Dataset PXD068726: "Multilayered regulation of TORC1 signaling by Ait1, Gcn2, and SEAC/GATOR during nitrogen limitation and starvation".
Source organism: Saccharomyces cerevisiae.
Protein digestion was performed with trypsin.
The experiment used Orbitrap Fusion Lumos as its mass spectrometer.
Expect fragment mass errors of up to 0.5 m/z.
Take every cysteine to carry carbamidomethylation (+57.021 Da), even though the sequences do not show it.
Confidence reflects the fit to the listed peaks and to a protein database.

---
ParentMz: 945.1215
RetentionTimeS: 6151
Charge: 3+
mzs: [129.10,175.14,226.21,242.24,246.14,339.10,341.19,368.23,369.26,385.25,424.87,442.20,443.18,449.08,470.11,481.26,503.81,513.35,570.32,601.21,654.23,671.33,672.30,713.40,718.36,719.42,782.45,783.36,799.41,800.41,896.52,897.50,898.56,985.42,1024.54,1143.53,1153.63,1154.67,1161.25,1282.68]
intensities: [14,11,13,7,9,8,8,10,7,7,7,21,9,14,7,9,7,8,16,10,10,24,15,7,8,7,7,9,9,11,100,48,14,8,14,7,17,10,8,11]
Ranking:
1. AKEDDLQLADTAS(+79.97)IEEQPQTQGPIR [low, 55%]
2. AKEDDLQLADT(+79.97)ASIEEQPQTQGPIR [low, 45%]
From protein: Phosphatidylinositol 4-phosphate 5-kinase MSS4 (MSS4, P38994)
Protein positions: 649-673
Taxon: Saccharomyces cerevisiae
Neutral mass: 2832.343 Da
Interpreted peaks under the best match: 896.52 is y8, 897.50 is y8 M+1, 671.33 is y6, 442.20 is y4, 1153.63 is y10, 570.32 is y5, 449.08 is y8^2+, 1024.54 is y9, 800.41 is b7, 1282.68 is y11, 175.14 is y1, 1154.67 is y10 M+1, 601.21 is b11^2+, 368.23 is y3-NH3, 799.41 is y7, 783.36 is b7-NH3, 385.25 is y3